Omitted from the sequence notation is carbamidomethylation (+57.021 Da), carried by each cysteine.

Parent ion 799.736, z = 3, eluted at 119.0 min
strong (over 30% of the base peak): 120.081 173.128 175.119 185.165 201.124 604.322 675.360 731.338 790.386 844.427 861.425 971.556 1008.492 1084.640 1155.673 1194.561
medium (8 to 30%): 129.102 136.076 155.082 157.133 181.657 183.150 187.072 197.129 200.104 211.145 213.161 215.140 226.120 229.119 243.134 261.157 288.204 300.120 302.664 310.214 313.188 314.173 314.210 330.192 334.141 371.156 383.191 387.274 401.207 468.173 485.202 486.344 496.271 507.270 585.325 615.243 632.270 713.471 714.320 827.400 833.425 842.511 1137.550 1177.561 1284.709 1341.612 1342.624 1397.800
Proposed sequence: VIPSDANFVLFGEFADAPAAW[+3.9949]R
Estimated confidence: 0.85
Close rivals: anything else, 0.15
Theoretical neutral mass: 2396.1801 Da
Explained intensity: 54%
Backbone bonds with an ion: 13 of 21
Protein match: Histidinol-phosphate aminotransferase (hisC, P9WML7)
Position in protein: 306-327
Organism: Mycobacterium tuberculosis
Stretches of unproven order: V1-I2, S4-F8, V9-L10, A19-W21
Annotated peaks: immonium F 120.081, y1 175.119, internal IP-CO 183.150, a2 185.165, internal DA 187.072, internal IP 211.145, b2 213.161, internal PSD 300.120, y5²⁺ 302.664, b3 310.214, internal FGE 334.141, internal PSDA 371.156, internal PSDAN 485.202, y4 507.270, y5 604.322, internal PSDANF 632.270, y6 675.360, y7 790.386, b8-NH3 827.400, b8 844.427, y8 861.425, y9 1008.492, y10 1137.550, y11 1194.561, y12 1341.612, y12 M+1 1342.624

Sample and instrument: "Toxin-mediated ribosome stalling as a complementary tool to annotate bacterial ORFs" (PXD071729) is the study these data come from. Taxon: Mycobacterium tuberculosis H37Rv. Digestion of the proteins employed trypsin. Acquisition instrument: Orbitrap Eclipse.